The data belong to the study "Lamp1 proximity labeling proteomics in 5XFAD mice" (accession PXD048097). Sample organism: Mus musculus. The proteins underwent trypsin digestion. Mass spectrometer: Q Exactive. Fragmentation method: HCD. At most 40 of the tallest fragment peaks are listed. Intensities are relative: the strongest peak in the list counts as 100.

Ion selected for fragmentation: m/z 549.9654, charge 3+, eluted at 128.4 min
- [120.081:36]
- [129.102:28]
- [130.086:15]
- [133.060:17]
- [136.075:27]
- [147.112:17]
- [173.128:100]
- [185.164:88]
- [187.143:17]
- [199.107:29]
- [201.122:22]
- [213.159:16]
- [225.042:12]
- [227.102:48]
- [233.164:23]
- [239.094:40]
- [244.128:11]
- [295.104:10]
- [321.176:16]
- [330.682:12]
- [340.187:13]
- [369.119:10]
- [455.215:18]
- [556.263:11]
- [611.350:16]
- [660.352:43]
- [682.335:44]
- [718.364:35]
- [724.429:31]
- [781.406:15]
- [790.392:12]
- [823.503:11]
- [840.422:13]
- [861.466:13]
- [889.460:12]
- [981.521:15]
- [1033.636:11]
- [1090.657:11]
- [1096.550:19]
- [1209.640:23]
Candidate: LVPELDTVVPLESSK plus a sodium ion in place of a proton (+21.982 Da), site not determined (probable, 90%)
Taxon: Mus musculus; Measured neutral mass: 1646.874 Da
Explained peaks: {"y1-H2O": 129.10, "y1-NH3": 130.09, "y1": 147.11, "a2": 185.16, "b2": 213.16, "y3": 321.18, "y6++": 330.68, "internal-PEL": 340.19, "y6": 660.35, "y13++": 718.36, "b7": 790.39, "a8": 861.47, "b8": 889.46, "y10": 1096.55}